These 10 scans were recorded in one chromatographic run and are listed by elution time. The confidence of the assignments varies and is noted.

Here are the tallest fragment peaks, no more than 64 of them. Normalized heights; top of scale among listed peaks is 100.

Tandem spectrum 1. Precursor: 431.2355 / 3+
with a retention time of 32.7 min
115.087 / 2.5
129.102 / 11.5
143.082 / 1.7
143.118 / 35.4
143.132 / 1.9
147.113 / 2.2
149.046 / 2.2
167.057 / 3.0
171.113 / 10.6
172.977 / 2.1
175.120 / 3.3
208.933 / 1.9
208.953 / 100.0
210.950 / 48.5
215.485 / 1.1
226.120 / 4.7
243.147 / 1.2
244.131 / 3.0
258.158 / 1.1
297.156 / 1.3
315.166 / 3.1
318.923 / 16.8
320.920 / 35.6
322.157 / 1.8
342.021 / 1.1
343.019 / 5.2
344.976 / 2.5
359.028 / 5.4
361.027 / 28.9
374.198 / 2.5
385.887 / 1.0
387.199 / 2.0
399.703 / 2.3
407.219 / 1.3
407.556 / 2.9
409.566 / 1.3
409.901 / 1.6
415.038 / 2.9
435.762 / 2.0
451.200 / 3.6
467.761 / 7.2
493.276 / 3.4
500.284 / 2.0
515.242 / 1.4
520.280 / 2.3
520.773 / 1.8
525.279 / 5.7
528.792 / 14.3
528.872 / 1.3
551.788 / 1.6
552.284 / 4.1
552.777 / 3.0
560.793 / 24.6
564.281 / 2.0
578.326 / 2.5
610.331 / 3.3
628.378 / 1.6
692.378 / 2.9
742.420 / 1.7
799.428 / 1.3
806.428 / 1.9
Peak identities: y1 (175.12); y2 (322.16); y3 (451.20); y4 (564.28); y5 (692.38); y6 (806.43); y7++ (467.76); y8++ (525.28); y9++ (560.79); y9+++ (374.20); y10++ (610.33); y10+++ (407.22); b2 (171.11); y2-CH4SO (258.16); y3-CH4SO (387.20); y4-CH4SO (500.28); y5-CH4SO (628.38); y6-CH4SO (742.42); y7-CH4SO++ (435.76); y8-CH4SO++ (493.28); y9-CH4SO++ (528.79); y9-H2O++ (551.79); y9-NH3++ (552.28); y10-CH4SO++ (578.33); a2 (143.12); precursor-CH4SO+++ (409.57); int ADK (315.17); y10+++ isotope (407.56); precursor-CH4SO+++ isotope (409.90)
Likeliest peptide: AVADKNKIEM(+15.99)R isolated at M+1
Estimated confidence: very strong, 99%

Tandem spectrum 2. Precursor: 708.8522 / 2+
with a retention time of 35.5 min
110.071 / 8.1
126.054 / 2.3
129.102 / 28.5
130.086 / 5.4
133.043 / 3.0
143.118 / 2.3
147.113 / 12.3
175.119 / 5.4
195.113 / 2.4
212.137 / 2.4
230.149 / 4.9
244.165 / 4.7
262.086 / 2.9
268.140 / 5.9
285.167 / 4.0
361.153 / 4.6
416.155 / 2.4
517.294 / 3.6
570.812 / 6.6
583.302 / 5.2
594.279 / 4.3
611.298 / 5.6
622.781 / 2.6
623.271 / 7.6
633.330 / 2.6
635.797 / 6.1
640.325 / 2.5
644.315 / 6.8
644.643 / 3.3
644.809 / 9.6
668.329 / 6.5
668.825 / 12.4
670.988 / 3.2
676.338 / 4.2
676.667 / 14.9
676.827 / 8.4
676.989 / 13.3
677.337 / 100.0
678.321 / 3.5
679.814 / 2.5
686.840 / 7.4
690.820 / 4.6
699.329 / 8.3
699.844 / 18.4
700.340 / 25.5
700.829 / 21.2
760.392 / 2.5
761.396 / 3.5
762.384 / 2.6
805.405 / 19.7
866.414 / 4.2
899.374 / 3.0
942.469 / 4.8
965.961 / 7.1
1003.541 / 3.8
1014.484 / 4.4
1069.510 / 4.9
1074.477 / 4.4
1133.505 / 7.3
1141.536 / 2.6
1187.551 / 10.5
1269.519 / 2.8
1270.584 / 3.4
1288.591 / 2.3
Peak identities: y1 (147.11); y8 (1074.48); y9 (1187.55); y9++ (594.28); b2 (230.15); b7 (866.41); b9 (1141.54); b10 (1270.58); b10++ (635.80); y1-H2O (129.10); y1-NH3 (130.09); b2-H2O (212.14); precursor-H2O++ (699.84); precursor-NH3++ (700.34)
Likeliest peptide: TKLEKEDQFEK plus a sodium ion in place of a proton (+21.982 Da), site not determined
Estimated confidence: moderate, 65%

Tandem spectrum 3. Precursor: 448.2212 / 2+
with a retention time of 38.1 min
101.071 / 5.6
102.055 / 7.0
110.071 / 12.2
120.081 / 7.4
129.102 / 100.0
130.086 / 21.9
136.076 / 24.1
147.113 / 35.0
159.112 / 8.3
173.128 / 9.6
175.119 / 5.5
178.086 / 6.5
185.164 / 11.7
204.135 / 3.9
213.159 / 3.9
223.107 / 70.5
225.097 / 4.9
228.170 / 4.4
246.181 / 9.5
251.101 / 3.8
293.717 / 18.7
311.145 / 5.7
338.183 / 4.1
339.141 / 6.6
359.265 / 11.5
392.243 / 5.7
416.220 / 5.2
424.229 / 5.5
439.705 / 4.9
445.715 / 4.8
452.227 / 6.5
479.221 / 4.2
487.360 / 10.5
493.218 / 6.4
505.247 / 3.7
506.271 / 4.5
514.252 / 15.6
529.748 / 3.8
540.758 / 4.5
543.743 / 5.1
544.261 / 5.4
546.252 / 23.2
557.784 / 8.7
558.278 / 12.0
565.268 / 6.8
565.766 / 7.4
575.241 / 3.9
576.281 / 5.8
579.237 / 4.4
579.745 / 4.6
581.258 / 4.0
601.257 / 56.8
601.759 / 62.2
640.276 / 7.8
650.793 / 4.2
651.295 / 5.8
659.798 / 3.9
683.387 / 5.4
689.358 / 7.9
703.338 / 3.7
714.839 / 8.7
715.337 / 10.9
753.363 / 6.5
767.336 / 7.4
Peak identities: y1 (147.11); y2 (204.14); y5 (581.26); y6 (767.34); y1-H2O (129.10); y1-NH3 (130.09); y6-CH4SO (703.34); precursor-CH4SO++ (416.22); precursor-NH3++ (439.71); E immonium (102.06)
Likeliest peptide: KWTM(+15.99)EGK
Estimated confidence: moderate, 65%

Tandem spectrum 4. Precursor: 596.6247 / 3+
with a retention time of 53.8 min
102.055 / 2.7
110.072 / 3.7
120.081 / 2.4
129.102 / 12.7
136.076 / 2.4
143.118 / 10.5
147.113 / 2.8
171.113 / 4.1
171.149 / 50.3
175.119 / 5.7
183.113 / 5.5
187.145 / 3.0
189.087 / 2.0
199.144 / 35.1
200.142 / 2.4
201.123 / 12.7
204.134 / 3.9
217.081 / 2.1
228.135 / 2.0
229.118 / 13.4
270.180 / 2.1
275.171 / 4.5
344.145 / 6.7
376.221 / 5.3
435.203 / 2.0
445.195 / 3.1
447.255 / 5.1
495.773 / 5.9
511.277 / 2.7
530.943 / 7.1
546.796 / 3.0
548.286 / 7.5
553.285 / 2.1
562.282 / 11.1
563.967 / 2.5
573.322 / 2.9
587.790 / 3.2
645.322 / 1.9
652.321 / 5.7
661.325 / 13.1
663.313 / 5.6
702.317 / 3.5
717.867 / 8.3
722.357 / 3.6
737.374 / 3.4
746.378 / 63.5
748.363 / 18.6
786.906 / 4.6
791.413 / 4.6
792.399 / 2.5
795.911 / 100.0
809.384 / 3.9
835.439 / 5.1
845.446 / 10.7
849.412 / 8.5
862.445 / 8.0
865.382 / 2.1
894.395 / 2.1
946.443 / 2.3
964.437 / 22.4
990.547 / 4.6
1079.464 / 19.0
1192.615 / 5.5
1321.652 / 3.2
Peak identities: nothing assigned
Likeliest peptide: no confident match

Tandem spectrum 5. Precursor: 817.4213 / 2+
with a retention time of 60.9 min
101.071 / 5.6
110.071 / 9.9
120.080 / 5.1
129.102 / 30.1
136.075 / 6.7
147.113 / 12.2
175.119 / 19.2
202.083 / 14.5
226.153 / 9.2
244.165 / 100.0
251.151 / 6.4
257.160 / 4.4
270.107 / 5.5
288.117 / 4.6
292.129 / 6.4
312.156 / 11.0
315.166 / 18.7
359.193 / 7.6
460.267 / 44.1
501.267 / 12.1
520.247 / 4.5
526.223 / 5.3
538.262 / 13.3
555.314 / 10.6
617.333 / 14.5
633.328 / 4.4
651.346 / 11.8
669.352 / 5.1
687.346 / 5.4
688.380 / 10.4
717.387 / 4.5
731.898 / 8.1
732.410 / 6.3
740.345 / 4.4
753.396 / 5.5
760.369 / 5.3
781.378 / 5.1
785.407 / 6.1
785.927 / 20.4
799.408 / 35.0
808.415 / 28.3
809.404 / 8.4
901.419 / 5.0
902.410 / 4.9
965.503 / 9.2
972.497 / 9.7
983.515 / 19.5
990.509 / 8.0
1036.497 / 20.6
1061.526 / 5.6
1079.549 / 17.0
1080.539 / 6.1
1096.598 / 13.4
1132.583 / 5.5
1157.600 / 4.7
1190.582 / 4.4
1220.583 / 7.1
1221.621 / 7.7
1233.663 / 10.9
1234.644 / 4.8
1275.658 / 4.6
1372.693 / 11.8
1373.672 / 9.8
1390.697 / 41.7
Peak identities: y1 (147.11); y2 (244.17); y3 (359.19); y5 (555.31); y6 (669.35); y9 (983.52); y10 (1096.60); y11 (1233.66); y11++ (617.33); y13++ (717.39); b3 (288.12); b5 (538.26); b6 (651.35); b9 (965.50); b10 (1079.55); b12 (1275.66); b13 (1390.70); y1-H2O (129.10); y2-H2O (226.15); b3-H2O (270.11); b5-H2O (520.25); b6-H2O (633.33); b10-H2O (1061.53); b13-H2O (1372.69); b13-NH3 (1373.67); b13-NH3++ (687.35); int SN (202.08); int IH (251.15); int PVD (312.16); int ISN (315.17); H immonium (110.07)
Likeliest peptide: EASIHISNLNPVDPK
Estimated confidence: weak, 45%
Could also be: EASIHLSNLNPVDPK (weak, 45%)
I/L variants: identical fragment masses.

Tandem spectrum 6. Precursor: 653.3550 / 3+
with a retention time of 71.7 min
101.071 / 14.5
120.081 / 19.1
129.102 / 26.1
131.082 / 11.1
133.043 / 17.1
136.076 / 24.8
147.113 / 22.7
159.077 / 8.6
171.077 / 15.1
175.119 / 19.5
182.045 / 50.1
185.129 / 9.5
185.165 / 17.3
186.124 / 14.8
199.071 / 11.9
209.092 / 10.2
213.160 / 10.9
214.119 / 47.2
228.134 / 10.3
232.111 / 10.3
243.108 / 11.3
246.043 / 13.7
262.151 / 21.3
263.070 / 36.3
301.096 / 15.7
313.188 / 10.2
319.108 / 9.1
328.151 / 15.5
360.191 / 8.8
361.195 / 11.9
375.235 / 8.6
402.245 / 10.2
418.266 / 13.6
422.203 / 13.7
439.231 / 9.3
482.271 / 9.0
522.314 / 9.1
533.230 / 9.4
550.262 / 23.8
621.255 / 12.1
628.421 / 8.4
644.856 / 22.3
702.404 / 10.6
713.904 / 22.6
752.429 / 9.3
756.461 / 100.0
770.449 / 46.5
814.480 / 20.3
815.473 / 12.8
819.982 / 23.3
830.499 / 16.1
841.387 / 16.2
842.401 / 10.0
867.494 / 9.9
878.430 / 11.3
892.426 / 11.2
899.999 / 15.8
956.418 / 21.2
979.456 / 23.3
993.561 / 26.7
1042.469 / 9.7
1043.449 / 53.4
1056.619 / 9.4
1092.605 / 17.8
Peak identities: y1 (175.12); y3 (402.25); y5 (628.42); y7 (814.48); y9 (1056.62); y12++ (713.90); y13++ (770.45); y14++ (819.98); y15++ (900.00); b2 (159.08); b3 (319.11); b3-H2O (301.10); a2 (131.08); Q immonium (101.07); C(cam) immonium (133.04)
Likeliest peptide: ASC(+57.02)VLEQLNKGELIVQR isolated at M+1
Estimated confidence: very strong, 99%

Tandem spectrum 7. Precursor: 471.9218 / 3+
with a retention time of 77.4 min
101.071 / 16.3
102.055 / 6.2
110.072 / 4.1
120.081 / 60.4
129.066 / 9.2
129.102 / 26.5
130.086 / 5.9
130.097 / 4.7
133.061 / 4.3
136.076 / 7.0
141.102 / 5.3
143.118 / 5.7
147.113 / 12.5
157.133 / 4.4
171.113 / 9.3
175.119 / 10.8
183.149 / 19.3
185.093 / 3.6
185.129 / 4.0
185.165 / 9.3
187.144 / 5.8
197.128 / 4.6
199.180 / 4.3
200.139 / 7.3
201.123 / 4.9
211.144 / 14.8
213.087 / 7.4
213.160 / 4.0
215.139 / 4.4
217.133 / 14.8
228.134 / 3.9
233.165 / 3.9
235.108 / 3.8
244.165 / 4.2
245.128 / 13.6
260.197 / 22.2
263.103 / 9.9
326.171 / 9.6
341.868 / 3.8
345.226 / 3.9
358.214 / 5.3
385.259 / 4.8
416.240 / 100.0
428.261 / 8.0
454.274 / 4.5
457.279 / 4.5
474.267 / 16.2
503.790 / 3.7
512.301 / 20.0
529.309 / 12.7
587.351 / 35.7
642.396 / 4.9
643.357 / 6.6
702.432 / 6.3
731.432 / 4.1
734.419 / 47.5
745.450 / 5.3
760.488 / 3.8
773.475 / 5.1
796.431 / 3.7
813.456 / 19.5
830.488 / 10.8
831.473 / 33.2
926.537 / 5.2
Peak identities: nothing assigned
Likeliest peptide: none found

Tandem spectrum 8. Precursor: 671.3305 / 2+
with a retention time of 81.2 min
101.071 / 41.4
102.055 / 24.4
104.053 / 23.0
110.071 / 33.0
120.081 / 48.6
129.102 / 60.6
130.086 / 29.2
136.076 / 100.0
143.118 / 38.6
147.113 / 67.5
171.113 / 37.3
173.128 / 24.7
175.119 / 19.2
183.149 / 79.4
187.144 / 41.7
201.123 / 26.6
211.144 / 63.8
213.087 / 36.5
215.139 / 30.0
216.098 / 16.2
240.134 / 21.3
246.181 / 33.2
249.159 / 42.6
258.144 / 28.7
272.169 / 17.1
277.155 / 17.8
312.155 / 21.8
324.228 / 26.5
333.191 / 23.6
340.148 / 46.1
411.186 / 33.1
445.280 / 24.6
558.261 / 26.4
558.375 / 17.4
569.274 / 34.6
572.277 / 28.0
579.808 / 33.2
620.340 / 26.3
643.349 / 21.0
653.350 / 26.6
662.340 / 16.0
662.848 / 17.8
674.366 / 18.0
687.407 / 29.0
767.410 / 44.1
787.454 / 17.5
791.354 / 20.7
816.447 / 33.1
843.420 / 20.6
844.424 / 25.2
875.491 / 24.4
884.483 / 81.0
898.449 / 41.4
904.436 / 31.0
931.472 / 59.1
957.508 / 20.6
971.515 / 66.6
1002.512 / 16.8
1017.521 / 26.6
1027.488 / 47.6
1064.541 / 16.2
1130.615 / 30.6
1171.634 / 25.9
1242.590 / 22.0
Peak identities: y1 (147.11); y2 (246.18); y4 (445.28); y6 (687.41); y7 (816.45); y8 (931.47); y9 (1002.51); b3 (340.15); b4 (411.19); y1-H2O (129.10); y1-NH3 (130.09); a3 (312.16); Q immonium (101.07); E immonium (102.06)
Likeliest peptide: Q(-17.03)DLADEELAQVK
Estimated confidence: moderate, 70%

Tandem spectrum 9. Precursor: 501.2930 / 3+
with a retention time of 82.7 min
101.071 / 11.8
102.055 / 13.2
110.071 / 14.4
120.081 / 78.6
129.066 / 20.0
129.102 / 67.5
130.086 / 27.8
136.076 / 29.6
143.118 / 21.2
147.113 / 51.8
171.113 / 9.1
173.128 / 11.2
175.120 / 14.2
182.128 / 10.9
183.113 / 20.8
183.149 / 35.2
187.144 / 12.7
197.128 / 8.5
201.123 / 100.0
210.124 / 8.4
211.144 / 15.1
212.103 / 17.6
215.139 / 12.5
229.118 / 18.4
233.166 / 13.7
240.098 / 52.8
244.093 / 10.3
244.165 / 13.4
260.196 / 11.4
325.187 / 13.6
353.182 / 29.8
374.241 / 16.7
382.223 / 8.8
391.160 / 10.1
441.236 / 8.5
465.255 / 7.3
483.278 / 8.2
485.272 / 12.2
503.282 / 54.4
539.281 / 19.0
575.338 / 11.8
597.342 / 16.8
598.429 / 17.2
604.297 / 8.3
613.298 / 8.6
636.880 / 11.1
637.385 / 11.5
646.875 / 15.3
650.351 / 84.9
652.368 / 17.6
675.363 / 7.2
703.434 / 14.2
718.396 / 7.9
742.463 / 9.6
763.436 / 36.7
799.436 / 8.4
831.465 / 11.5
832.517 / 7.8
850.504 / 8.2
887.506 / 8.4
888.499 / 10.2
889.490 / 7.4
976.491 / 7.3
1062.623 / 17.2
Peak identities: nothing assigned
Likeliest peptide: no peptide assigned

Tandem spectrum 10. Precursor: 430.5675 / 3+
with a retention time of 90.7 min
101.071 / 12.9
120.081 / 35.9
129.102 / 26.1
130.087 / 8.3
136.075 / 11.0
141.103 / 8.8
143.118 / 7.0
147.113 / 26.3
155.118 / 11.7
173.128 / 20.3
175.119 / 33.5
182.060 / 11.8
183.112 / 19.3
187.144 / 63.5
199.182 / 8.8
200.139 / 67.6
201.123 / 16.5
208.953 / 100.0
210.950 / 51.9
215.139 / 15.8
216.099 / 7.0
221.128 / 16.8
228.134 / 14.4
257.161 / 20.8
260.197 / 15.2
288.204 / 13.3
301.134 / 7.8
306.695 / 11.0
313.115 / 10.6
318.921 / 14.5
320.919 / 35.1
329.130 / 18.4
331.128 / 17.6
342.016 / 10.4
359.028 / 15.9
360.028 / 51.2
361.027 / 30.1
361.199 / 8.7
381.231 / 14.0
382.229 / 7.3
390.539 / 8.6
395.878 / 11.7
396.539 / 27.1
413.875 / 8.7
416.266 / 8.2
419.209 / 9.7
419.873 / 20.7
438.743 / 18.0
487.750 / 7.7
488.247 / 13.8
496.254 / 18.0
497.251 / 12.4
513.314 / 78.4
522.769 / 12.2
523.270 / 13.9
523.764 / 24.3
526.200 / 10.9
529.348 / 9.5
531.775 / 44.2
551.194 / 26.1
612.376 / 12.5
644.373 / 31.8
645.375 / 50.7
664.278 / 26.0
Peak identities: y1 (175.12); y2 (288.20); y3 (416.27); y4 (513.31); y4++ (257.16); y7++ (438.74); y8++ (496.25); y9++ (531.78); b2 (228.13); b6 (664.28); y8-NH3++ (487.75); y9-H2O++ (522.77); y9-NH3++ (523.27); a2 (200.14); Q immonium (101.07)
Likeliest peptide: NLADDILPQLR and a sodium ion in place of a proton (+21.982 Da), position not fixed by the fragments
Estimated confidence: strong, 90%

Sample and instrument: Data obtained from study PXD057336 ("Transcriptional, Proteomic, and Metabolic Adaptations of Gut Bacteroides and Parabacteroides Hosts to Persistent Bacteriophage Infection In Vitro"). Digestion of the proteins employed trypsin. Spectra from Orbitrap Exploris 480, fragmentation method HCD.